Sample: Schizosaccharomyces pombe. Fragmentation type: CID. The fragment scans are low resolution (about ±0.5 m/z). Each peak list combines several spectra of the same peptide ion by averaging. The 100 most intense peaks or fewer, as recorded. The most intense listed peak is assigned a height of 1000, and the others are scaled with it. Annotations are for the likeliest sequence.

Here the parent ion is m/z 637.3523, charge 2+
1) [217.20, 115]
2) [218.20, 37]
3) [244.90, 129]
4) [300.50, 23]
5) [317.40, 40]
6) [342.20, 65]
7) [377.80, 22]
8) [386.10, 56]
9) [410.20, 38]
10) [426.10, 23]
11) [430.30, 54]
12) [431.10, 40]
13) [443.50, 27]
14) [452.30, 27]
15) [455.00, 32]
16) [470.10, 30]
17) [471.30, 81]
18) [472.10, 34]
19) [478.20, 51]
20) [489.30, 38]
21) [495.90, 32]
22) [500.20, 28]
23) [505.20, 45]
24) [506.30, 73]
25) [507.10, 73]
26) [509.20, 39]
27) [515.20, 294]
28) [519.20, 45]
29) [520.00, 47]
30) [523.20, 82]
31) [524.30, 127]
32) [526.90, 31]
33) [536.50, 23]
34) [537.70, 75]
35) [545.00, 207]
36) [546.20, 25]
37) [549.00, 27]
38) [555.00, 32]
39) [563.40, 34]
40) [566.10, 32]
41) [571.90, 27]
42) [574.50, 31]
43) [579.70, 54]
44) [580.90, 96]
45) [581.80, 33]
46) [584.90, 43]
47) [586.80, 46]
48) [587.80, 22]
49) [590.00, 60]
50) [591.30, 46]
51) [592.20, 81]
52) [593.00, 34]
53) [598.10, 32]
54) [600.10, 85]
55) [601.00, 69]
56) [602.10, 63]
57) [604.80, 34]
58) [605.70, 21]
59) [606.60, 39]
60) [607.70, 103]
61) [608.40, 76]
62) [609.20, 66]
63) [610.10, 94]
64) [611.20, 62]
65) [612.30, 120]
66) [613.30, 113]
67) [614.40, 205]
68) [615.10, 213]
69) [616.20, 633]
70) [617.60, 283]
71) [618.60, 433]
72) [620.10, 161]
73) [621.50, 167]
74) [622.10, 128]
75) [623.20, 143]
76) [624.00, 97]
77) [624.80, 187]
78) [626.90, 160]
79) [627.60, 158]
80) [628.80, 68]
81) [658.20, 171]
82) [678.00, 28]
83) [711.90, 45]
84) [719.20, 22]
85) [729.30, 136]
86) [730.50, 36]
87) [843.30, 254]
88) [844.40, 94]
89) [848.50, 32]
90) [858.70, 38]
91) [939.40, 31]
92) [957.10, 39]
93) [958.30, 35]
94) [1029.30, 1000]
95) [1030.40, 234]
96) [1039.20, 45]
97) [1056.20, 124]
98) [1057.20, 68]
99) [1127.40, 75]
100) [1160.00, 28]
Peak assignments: 430.30 -> y4, 616.20 -> y6 +AD, 843.30 -> y8 +NI, 1029.30 -> y9 +W, 515.20 -> y9++, 580.90 -> y10++ +M, 244.90 -> b2 +IM, 658.20 -> b5 +WNI, 1056.20 -> b9, 1127.40 -> b10 +A, 598.10 -> y6-H2O, 545.00 -> b4 or y5, 729.30 -> y7 or b6, 844.40 -> y8 isotope, 1030.40 -> y9 isotope, 1057.20 -> b9 isotope
First choice: IMWNIADLVAK
Certainty: 99%
Next best: n/a
Mods: none
Chemical formula: C59H96N14O15S
Calculated monoisotopic mass: 1272.6900 Da
Protein: Glutathione reductase (pgr1, P78965)
Order not shown by the fragments: N4-I5, A6-D7, L8-V9